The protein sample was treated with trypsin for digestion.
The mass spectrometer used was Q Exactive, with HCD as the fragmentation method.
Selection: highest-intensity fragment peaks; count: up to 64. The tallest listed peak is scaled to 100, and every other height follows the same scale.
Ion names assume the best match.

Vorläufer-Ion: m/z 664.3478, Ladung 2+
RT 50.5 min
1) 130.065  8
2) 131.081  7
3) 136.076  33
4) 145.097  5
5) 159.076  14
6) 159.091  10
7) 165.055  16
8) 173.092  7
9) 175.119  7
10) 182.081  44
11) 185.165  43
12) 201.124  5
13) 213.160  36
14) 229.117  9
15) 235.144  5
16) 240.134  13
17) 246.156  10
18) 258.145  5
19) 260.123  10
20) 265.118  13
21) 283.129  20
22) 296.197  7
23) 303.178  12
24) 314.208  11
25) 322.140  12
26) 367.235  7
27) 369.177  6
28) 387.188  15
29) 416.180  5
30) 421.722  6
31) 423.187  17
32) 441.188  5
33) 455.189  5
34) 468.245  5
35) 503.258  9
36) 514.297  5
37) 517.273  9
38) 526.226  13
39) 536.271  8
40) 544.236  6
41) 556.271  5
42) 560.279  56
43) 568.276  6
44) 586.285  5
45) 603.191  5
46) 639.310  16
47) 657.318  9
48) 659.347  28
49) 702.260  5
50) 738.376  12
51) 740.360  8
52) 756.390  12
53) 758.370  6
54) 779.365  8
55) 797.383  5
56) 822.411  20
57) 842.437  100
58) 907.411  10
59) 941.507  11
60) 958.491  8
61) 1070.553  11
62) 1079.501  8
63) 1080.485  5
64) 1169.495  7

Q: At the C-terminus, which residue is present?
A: Residue: arginine (R).

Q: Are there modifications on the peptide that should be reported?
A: Negative.

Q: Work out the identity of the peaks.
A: 131.081 [a2], 159.076 [b2], 175.119 [y1], 240.134 [b3-18], 246.156 [y2], 258.145 [b3], 303.178 [y3], 369.177 [b4-18], 387.188 [b4], 421.722 [y8(2+)], 468.245 [b5-18], 517.273 [y5], 842.437 [y8], 941.507 [y9], 1070.553 [y10]

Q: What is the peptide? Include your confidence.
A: ASVEVPLDVDGAR
Conf.: almost certain
Close rivals: nothing close

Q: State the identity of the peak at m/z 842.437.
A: At m/z 842.437 the ion is y8, which denotes the last 8 residues (PLDVDGAR), charge 1+.

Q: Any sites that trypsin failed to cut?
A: No missed cleavages.

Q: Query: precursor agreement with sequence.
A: Computed m/z 664.3462, giving +2.3 ppm error.